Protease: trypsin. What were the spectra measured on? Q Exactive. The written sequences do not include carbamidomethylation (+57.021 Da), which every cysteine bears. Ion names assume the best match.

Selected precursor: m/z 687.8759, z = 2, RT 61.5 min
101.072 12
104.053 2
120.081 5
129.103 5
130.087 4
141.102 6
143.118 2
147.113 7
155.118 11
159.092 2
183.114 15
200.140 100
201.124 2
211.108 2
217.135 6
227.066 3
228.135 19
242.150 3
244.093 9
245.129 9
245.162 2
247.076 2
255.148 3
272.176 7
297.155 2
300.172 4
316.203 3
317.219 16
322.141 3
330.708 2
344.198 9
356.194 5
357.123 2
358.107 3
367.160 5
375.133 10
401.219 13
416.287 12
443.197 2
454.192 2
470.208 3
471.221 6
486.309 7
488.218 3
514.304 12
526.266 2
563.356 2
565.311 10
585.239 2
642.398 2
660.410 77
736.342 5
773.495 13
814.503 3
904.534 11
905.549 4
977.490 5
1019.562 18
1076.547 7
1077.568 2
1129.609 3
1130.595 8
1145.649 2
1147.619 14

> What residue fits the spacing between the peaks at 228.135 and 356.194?
The gap amounts to 128.059; the matching residue is glutamine (Q) at residue mass 128.059.

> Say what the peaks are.
147.113 = y1 +K | 317.219 = y3 +GI | 416.287 = y4 +V | 563.356 = y5 +F | 660.410 = y6 +P | 330.708 = y6 2+ | 773.495 = y7 +I | 904.534 = y8 +M | 1019.562 = y9 +D | 1147.619 = y10 +Q | 228.135 = b2 +NI | 356.194 = b3 +Q | 471.221 = b4 +D | 129.103 = y1-H2O | 130.087 = y1-NH3 | 1129.609 = y10-H2O | 1130.595 = y10-NH3 | 565.311 = y10-H2O 2+ | 211.108 = b2-NH3 | 454.192 = b4-NH3 | 585.239 = b5-NH3 | 200.140 = a2 | 217.135 = internal PF-CO | 242.150 = internal IQ | 244.093 = internal QD | 245.129 = internal PF | 247.076 = internal DM | 344.198 = internal PFV | 375.133 = internal QDM | 401.219 = internal PFVG | 488.218 = internal IQDM | 514.304 = internal PFVGI | 101.072 = imm. Q | 104.053 = imm. M | 120.081 = imm. F

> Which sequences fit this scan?
NIQDMIPFVGIK
Conf.: firm, 99%

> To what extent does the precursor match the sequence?
The theoretical m/z is 687.8761, which gives an error of -0.3 ppm.